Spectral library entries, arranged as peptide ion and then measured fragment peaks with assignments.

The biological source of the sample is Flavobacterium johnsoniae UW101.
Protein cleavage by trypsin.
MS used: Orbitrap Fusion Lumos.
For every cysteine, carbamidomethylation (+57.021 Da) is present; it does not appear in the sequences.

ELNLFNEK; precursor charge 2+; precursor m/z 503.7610
102.054 8 a1
120.080 12 immonium F
129.065 6
129.101 11 y1-H2O
130.085 6 y1-NH3
141.065 6
147.112 15 y1
155.117 2
170.117 4
183.112 6
197.127 75
200.138 26 int LN-CO
211.107 3
215.138 87 a2
216.097 3 int NE-CO
225.122 32 b2-H2O
226.081 4 int NE-H2O
228.133 17 int LN
233.164 3 int LF-CO
240.133 5
243.133 10 b2
244.092 9 int NE
245.092 2
258.143 19 y2-H2O
261.158 2 int LF
262.117 13 int FN
271.143 3
276.154 21 y2
294.144 7
311.170 4
327.166 2
330.180 4
337.149 3
339.165 72 b3-H2O
354.175 3
355.159 6
357.175 6 b3
365.672 9
372.186 3 y3-H2O
373.170 21 y3-NH3
374.133 3
375.201 12 int NLF
390.196 54 y3
391.159 11 int FNE
407.227 8
424.253 5
452.248 6 b4-H2O
519.255 4 y4-H2O
520.238 8 y4-NH3
537.264 100 y4
547.248 5
554.295 10
618.286 5
633.322 2 y5-NH3
650.347 34 y5
660.331 7
729.352 3
730.341 4
747.363 23 y6-NH3
764.389 52 y6
775.359 7
780.377 10
877.472 3 y7
888.442 3
Estimated probability: 99%

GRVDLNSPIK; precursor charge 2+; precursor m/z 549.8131
110.070 18
110.074 4
115.086 3
119.251 3
120.080 5
121.055 2
129.101 50 y1-H2O
130.085 37 y1-NH3
136.074 15
139.038 3
143.117 3
147.106 5
147.112 72 y1
152.533 3
156.670 3
175.118 11
178.221 3
183.148 22 int PI-CO
197.102 12 b2-NH3
211.143 9 int PI
214.129 8 b2
226.153 4
235.143 11
244.128 4
251.147 5
252.108 4
260.195 5 y2
263.137 5
276.154 5
354.175 4
357.247 28 y3
362.688 25 b7-H2O^2
363.681 5
371.693 23 b7^2
420.221 9 b8^2
428.223 28 b4
444.279 12 y4
465.721 8
473.260 4
523.286 5
528.280 9
532.295 6
534.808 5
540.809 6 precursor-H2O^2
541.305 22 b5
543.313 4
631.340 6
655.348 30 b6
671.406 13 y6
706.355 6
712.373 5
714.386 27 a7
724.369 53 b7-H2O
742.380 100 b7
786.436 7 y7
793.375 10
810.846 4
834.396 7
879.356 5
885.490 9 y8
924.520 69 a9
952.516 37 b9
Estimated probability: 99%